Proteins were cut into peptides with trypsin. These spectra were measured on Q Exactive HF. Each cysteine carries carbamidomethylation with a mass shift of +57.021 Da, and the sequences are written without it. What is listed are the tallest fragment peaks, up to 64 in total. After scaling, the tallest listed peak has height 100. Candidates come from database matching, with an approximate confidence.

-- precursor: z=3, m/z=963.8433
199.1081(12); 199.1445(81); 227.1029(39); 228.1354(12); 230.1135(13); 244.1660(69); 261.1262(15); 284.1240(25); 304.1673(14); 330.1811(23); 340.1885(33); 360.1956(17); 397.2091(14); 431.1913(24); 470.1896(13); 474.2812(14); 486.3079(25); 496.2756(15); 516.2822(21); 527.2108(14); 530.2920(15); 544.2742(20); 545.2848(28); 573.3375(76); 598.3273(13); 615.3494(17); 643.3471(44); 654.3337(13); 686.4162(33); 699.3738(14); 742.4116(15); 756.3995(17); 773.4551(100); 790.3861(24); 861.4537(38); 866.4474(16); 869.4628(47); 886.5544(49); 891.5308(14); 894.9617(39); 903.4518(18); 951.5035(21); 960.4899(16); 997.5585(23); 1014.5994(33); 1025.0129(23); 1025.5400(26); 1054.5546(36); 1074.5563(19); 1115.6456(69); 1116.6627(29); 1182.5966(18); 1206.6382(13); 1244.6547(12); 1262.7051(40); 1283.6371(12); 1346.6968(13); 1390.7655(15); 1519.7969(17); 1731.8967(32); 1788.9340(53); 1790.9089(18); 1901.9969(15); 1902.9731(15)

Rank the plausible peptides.
1. VVFGPELVM(+15.99)LGPDEQFTQLSISGGKPK, 99%

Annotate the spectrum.
244.1660  y2+
486.3079  y5+
573.3375  y6+
686.4162  y7+
773.4551  y8+
1014.5994  y10+
1115.6456  y11+
1262.7051  y12+
1390.7655  y13+
1519.7969  y14+
1731.8967  y16+
866.4474  y16++
1788.9340  y17+
894.9617  y17++
1901.9969  y18+
951.5035  y18++
1025.0129  y19++
1074.5563  y20++
199.1445  b2+
742.4116  b7+
997.5585  y10-NH3+
199.1081  int PE-CO
227.1029  int PE
230.1135  int TQ
261.1262  int M(+15.99)L
284.1240  int GPE
304.1673  int VFG
340.1885  int PEL
360.1956  int LVM(+15.99)
397.2091  int GPEL
431.1913  int FGPE
470.1896  int PDEQ
699.3738  int PELVM(+15.99)L
Probably mixed in: AIDKGPPVLAEDYLDIQGQPINPWSR, 3+, precursor 964.84. Ions: y4+ 545.2848, y7+ 869.4628, b9+ 891.5308, y10+ 1182.5966, b12+ 1206.6382